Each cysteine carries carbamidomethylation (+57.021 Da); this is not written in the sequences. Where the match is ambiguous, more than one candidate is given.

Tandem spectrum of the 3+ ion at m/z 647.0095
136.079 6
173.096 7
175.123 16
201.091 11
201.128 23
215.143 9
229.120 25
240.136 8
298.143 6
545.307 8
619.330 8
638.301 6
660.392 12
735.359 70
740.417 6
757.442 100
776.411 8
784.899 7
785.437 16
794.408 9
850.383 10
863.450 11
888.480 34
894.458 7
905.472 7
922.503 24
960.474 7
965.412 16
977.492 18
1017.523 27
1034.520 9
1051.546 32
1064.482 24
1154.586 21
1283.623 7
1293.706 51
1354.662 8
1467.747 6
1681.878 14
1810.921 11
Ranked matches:
* KEITLAEHEMPGLMAIR (confidence 0.99)
Elemental formula: C84H143N23O25S2; Theoretical neutral mass: 1938.0067 Da; Mass error: -0.0 ppm; Explained intensity: 49%; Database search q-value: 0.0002; Organism: Streptomyces rimosus; Observed mass: 1938.007 Da
Ions assigned: 240.14 is b2-H2O | 660.39 is y6 | 740.42 is y7-NH3 | 757.44 is y7 | 784.90 is y14 2+ | 785.44 is b7 | 888.48 is y8 | 905.47 is b8-NH3 | 922.50 is b8 | 1017.52 is y9 | 1034.52 is b9-NH3 | 1051.55 is b9 | 1154.59 is y10 | 1283.62 is y11 | 1354.66 is y12 | 1467.75 is y13 | 1681.88 is y15 | 1810.92 is y16

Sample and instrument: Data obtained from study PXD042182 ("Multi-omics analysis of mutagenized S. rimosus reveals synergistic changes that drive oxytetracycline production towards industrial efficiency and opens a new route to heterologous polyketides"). The biological source of the sample is Streptomyces rimosus subsp. rimosus. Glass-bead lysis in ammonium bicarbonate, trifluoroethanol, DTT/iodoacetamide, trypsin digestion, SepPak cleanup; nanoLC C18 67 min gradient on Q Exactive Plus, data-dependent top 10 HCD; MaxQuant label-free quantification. Conditions of this sample: material: cells. Enzymatic digestion was performed using trypsin. Charge deconvolution was applied to those fragments whose charge was readable.